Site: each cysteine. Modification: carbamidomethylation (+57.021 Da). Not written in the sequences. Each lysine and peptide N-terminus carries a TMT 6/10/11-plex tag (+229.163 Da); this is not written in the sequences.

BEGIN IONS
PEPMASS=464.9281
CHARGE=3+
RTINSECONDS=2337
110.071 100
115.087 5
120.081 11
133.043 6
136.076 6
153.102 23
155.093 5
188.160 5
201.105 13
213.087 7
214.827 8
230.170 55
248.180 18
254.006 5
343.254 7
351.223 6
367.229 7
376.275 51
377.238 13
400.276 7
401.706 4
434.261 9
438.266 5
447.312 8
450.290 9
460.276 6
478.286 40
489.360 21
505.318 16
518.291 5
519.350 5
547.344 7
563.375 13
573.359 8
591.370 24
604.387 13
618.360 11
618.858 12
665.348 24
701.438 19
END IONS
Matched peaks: 376.275 (y1 +K), 505.318 (y2 +E), 665.348 (y3 +C), 401.706 (y4++ +H), 377.238 (b1 +F), 478.286 (b2 +T), 591.370 (b3 +I), 460.276 (b2-H2O), 573.359 (b3-H2O), 450.290 (a2), 563.375 (a3), 110.071 (imm H), 120.081 (imm F), 133.043 (imm C(cam)), 230.170 (whole tag)
Best hit: FTIHCEK (high, 99%)
Modifications: only the fixed ones
Formula: C57[13C]8H103N13[15N]2O16S
Monoisotopic mass: 1391.7637 Da
Precursor mass error: -0.9 ppm
Cleavages seen: 6 of 6
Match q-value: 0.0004
Measured neutral mass: 1391.762 Da
Order not shown by the fragments: none

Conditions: Proteolysis was carried out with trypsin.